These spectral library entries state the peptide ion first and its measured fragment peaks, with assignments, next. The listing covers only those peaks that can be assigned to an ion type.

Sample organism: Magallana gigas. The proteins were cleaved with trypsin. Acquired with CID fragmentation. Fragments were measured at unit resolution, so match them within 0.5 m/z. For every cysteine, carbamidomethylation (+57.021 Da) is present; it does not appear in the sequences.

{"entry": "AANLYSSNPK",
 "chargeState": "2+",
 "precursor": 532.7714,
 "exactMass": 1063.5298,
 "peaks": [[244.20, 14, "y2"], [257.18, 7, "b3"], [342.27, 15, "a4"], [358.34, 12, "y3"], [370.40, 22, "b4"], [445.31, 11, "y4"], [461.85, 25, "y8^2"], [497.26, 15, "y9^2"], [523.94, 100, "parent-18^2"], [620.27, 6, "b6"], [695.39, 69, "y6"], [696.37, 11, "y6+i"], [803.38, 7, "b8-18"], [808.43, 9, "y7"], [821.45, 9, "b8"], [922.46, 7, "y8"]]}
Conf.: firm

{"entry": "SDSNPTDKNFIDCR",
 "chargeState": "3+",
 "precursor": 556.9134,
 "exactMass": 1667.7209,
 "peaks": [[335.21, 55, "y2"], [450.20, 94, "y3"], [451.20, 16, "y3+i"], [480.45, 16, "b9^2"], [563.26, 43, "y4"], [564.29, 13, "y4+i"], [610.23, 25, "b11^2"], [633.46, 100, "y10^2"], [690.41, 25, "y11^2"], [710.38, 17, "y5"], [733.93, 75, "y12^2"]]}
Conf.: firm

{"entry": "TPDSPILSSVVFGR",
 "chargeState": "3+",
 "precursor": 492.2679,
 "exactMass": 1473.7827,
 "peaks": [[232.20, 7, "y2"], [239.78, 4, "y4^2"], [289.34, 2, "y5^2"], [362.89, 15, "b7^2"], [376.41, 6, "y7^2"], [379.32, 32, "y3"], [380.32, 4, "y3+i"], [406.37, 5, "b8^2"], [440.88, 23, "b9-18^2"], [449.81, 3, "b9^2"], [478.32, 100, "y4"], [479.41, 10, "y4+i"], [480.41, 97, "y9-18^2 or b5-18"], [499.27, 11, "b10^2"], [539.88, 3, "b11-18^2"], [548.88, 56, "b11^2"], [577.44, 10, "y5"], [578.53, 2, "y5+i"], [611.31, 10, "b6"], [622.51, 15, "b12^2"], [664.46, 4, "y6"], [724.47, 8, "b7"], [725.43, 2, "b7+i"], [751.49, 3, "y7"], [811.51, 3, "b8"], [880.49, 25, "b9-18"], [881.46, 5, "b9-18+i"], [898.51, 5, "b9"], [997.57, 7, "b10"], [1096.58, 3, "b11"]]}
Conf.: firm